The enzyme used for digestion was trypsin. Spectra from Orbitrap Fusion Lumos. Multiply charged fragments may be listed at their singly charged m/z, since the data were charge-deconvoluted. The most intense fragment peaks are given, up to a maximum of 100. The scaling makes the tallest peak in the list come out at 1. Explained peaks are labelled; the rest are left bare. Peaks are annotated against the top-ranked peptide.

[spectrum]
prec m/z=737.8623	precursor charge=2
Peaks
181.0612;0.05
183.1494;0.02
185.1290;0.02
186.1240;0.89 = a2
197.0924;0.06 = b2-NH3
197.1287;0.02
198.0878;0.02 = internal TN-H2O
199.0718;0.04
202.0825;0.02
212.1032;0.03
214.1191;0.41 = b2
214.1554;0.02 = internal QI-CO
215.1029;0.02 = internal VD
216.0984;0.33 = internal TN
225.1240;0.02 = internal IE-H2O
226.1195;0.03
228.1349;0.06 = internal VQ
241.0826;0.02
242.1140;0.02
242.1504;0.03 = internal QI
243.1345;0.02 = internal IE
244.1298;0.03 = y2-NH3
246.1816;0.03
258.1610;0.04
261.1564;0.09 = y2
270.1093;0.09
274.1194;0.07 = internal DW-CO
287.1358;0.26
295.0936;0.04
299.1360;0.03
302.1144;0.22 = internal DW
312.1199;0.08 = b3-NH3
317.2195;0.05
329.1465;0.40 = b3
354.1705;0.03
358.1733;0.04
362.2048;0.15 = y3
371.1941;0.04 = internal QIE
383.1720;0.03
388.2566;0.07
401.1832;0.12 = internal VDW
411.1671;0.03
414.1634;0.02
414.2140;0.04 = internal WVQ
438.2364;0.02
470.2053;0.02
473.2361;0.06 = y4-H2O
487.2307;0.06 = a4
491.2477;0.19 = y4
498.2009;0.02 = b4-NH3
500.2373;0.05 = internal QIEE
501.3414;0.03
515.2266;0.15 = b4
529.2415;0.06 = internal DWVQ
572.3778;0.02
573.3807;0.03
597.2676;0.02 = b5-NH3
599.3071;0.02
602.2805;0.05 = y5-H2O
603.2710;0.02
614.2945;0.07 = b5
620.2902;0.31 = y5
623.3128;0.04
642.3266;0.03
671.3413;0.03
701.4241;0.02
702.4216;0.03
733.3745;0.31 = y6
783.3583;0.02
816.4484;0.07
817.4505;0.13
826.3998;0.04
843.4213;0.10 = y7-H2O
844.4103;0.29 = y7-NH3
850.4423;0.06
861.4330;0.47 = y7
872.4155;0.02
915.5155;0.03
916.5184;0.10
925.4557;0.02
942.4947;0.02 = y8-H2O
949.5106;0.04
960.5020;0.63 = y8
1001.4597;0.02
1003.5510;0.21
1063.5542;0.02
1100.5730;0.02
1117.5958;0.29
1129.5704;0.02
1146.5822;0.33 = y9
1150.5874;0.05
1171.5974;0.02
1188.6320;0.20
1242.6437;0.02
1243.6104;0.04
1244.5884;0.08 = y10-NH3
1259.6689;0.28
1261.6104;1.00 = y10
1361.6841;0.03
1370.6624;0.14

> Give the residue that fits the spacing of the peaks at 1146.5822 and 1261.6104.
A difference of 115.0282 is observed; it matches aspartate (D), residue mass 115.0269.

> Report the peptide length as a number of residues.
Its length is 12 residues.

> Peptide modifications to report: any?
Modifications to report: none.

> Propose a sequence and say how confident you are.
NVDWVQIEETNK
P(correct): 0.99
Close rivals: n/a

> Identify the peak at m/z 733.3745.
The peak at m/z 733.3745 is assigned to y6, which represents the last 6 residues (IEETNK), charge 1+.

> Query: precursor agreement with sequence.
+0.1 ppm, based on a calculated m/z of 737.8623.

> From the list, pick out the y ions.
y2, y3, y4, y5, y6, y7, y8, y9 and y10.